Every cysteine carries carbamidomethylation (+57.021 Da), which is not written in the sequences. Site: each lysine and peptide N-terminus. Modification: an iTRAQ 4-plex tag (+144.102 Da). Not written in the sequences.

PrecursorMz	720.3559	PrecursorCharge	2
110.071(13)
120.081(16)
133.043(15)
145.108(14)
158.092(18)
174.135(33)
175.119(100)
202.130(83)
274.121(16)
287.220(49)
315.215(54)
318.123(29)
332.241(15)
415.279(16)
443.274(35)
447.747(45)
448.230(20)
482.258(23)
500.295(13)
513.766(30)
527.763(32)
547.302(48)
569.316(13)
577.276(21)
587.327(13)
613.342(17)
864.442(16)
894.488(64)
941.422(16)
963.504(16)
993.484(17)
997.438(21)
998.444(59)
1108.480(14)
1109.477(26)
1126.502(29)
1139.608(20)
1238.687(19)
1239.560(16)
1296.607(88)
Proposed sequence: GLQGSFEELCR [0.99]
Calculated monoisotopic mass: 1438.6996 Da
Intensity explained: 49%
Backbone bonds with an ion: 8 of 10
Taxon: Mus musculus
Precursor neutral mass: 1438.697 Da
Order not shown by the fragments: F6-E7, L9-C10
Marked peaks: 120.081 immonium F, 133.043 immonium C(cam), 145.108 intact tag, 158.092 y1-NH3+, 174.135 a1+, 175.119 y1+, 202.130 b1+, 274.121 int. LC, 287.220 a2+, 315.215 b2+, 318.123 y2-NH3+, 415.279 a3+, 443.274 b3+, 448.230 y3+, 500.295 b4+, 569.316 b5-H2O+, 577.276 y4+, 587.327 b5+, 997.438 y8+, 1108.480 y9-NH3+

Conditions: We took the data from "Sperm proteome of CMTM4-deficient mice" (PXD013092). The sample was obtained from Mus musculus. Recorded for this sample: material: sperm; itraq mix: Cmtm4 knockout and wild type. Digested with trypsin. Mass spectrometer: Q Exactive.